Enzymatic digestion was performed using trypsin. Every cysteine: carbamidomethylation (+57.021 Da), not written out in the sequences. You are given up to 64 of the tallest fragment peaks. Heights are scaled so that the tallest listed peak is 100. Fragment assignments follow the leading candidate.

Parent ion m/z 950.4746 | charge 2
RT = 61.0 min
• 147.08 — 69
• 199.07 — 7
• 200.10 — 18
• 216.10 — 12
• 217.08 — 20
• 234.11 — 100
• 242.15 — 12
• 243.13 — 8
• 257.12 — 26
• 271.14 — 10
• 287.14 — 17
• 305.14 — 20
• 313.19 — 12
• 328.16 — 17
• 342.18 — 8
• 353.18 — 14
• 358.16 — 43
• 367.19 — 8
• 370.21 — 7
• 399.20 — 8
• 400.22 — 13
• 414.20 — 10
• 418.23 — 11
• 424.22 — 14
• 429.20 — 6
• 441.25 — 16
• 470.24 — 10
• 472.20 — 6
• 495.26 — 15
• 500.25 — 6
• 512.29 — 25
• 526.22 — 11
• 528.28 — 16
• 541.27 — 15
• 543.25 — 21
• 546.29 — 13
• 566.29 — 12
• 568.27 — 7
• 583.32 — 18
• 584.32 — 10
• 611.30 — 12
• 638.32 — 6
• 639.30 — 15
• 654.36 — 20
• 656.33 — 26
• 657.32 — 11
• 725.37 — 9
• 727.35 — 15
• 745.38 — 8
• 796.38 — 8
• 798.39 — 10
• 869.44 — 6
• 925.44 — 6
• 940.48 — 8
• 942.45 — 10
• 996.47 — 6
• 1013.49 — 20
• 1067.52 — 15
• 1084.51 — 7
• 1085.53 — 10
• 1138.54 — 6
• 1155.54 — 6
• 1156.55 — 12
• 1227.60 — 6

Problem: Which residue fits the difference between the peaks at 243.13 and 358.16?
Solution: For a gap of 115.03, the match is aspartate (D), with residue mass 115.03.

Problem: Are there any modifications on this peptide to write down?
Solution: No, there is none to report.

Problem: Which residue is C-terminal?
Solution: Glutamine, Q.

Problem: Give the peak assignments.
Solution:
147.08  y1 +Q
234.11  y2 +S
305.14  y3 +A
418.23  y4 +L
546.29  y5 +Q
745.38  y7 +AQ
243.13  b2 +IE
358.16  b3 +D
656.33  b6 +LNA
942.45  b9 +SAQ
1013.49  b10 +A
216.10  y2-H2O
217.08  y2-NH3
287.14  y3-H2O
400.22  y4-H2O
528.28  y5-H2O
657.32  y6-NH3
869.44  y9-H2O
940.48  y10-H2O
1227.60  y13-NH3
638.32  b6-H2O
639.30  b6-NH3
796.38  b8-H2O
1138.54  b12-NH3
200.10  internal AQ
242.15  internal QL
257.12  internal QQ
271.14  internal AQA
313.19  internal QLA
328.16  internal AQQ
342.18  internal AQAA
370.21  internal QQL
399.20  internal AAQQ
414.20  internal DLNA
441.25  internal AQQL
472.20  internal EDLN

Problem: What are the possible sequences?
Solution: IEDLNASAQAAAAQQLASQ
Confidence in the match: 0.98

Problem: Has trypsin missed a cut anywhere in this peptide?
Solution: No site was missed.

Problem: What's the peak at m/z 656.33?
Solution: Peak at m/z 656.33, assigned b6: the first 6 residues (IEDLNA), charge 1+.

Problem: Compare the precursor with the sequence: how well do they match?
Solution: Computed m/z 950.4740, giving +0.7 ppm error.